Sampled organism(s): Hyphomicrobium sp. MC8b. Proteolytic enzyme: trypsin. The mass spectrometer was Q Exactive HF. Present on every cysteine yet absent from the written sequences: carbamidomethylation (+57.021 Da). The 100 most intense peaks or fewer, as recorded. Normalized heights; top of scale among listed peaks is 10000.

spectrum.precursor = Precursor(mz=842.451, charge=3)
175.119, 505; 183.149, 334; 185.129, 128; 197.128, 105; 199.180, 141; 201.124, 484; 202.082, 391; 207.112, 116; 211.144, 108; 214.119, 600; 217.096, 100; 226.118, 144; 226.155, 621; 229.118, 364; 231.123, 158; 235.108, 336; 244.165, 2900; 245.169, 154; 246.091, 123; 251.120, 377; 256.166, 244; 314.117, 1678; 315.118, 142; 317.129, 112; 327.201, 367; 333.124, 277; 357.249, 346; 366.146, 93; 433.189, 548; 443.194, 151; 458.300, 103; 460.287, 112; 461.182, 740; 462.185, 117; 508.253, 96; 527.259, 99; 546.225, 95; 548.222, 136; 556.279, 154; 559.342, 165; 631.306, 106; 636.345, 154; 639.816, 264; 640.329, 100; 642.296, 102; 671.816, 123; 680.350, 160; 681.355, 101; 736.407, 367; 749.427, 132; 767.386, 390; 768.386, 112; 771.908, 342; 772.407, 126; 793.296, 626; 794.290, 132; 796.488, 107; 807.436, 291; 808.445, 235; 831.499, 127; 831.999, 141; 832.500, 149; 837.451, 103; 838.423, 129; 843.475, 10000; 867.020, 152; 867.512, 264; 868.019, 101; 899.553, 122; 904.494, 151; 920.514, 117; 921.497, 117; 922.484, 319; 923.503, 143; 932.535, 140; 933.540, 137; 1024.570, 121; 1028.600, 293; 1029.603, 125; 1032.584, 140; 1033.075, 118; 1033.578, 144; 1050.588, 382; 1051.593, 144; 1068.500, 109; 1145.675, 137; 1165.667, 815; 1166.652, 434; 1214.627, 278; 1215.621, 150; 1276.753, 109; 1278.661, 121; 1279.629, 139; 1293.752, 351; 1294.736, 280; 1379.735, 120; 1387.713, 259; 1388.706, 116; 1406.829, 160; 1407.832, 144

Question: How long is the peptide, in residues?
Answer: 23 residues in total.

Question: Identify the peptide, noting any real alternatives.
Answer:
1. [Gln->pyro-Glu]-QAMFSNMAAALIKHEQIVTTLPK [very likely]

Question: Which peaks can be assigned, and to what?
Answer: 244.165 [y2 +PK]; 357.249 [y3 +L]; 458.300 [y4 +T]; 559.342 [y5 +T]; 899.553 [y8 +QIV]; 1028.600 [y9 +E]; 1165.667 [y10 +H]; 1293.752 [y11 +K]; 1406.829 [y12 +I]; 831.499 [y15 2+ +AAL]; 867.020 [y16 2+ +A]; 932.535 [y17 2+ +M]; 314.117 [b3 +[Gln->pyro-Glu]-QAM]; 461.182 [b4 +F]; 548.222 [b5 +S]; 793.296 [b7 +NM]; 226.155 [y2-H2O]; 1024.570 [y19-NH3 2+]; 433.189 [a4]; 214.119 [int AAA]; 256.166 [int AAL]; 317.129 [int NMA]; 327.201 [int AAAL]; 333.124 [int SNM]; 366.146 [int MFS]; 508.253 [int HEQI]; 245.169 [y2 isotope]; 315.118 [b3 isotope]; 462.185 [b4 isotope]; 831.999 [y15 2+ isotope]; 832.500 [y15 2+ 2nd isotope]; 1029.603 [y9 isotope]; 1407.832 [y12 isotope]

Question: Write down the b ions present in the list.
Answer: b3, b4, b5 and b7.

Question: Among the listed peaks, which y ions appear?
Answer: y2, y3, y4, y5, y8, y9, y10, y11, y12, y15, y16 and y17.

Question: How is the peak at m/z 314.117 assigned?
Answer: m/z: 314.117 | Ion: b3 | Description: the first 3 residues (QAM), charge 1+